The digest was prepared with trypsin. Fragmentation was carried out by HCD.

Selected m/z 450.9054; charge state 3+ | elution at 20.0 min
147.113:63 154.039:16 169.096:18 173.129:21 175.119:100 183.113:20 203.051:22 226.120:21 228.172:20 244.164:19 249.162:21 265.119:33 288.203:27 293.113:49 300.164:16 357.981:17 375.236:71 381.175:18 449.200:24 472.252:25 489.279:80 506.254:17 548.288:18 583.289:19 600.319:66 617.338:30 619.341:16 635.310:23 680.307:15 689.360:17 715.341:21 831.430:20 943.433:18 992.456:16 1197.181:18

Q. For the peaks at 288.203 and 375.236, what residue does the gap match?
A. The residue mass of serine (S) is 87.032, which matches the gap of 87.033.

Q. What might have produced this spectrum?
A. VKYEVDQNSIR
Confidence in the match: 99%

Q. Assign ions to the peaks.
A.
y1: 175.119
b2: 228.172
int YE-CO: 265.119
y2: 288.203
int YE: 293.113
y5-H2O++: 300.164
y3: 375.236
y4-NH3: 472.252
y4: 489.279
y5-NH3: 600.319
y5: 617.338
b5: 619.341
y6-NH3: 715.341
y7: 831.430
y8-NH3: 943.433

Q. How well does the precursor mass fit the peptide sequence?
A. m/z calculated: 450.9053. Resulting error: +0.3 ppm.